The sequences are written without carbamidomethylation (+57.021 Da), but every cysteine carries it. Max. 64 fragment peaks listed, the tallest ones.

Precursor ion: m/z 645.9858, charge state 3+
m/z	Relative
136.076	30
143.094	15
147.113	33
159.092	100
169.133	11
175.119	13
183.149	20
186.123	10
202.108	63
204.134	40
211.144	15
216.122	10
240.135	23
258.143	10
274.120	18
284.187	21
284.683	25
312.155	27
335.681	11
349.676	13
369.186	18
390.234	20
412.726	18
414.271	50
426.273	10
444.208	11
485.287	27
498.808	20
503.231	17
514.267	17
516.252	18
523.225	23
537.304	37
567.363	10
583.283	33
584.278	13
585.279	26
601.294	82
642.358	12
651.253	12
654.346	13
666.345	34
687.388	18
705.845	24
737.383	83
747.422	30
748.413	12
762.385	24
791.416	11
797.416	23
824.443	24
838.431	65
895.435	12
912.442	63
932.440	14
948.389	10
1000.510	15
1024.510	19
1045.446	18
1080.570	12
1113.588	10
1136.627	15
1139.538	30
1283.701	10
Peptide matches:
- KQAADSPVDWTAEFGSVK: 99%
Error: -0.9 ppm
Share of listed intensity explained: 45%
Backbone bonds with an ion: 11 of 17
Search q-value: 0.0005
Protein: Uncharacterized protein (Esi_0076_0027, D8LSP3)
Position in protein: 109-126
Protein's organism: Ectocarpus siliculosus
Peptide ends: one end was not made by the enzyme
Residues the ladder does not order: K1-D5, G15-V17
Fragment matches: 147.11 is y1 +K | 390.23 is y4 +GSV | 537.30 is y5 +F | 666.35 is y6 +E | 737.38 is y7 +A | 838.43 is y8 +T | 1024.51 is y9 +W | 1139.54 is y10 +D | 514.27 is b5 | 601.29 is b6 +S | 349.68 is b7^2 +P | 797.42 is b8 +V | 912.44 is b9 +D | 240.14 is b2-NH3 | 583.28 is b6-H2O | 312.16 is PVD internal | 159.09 is Imm-W

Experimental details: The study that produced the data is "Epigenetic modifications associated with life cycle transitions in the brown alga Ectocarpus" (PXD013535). The biological material was derived from Ectocarpus siliculosus. Sample conditions: strain: Ec32; material: histones from isolated nuclei; extract: acid-extracted histones, SDS-PAGE gel band, protease digest. Digestion was done with trypsin. Acquisition: HCD on Q Exactive HF-X.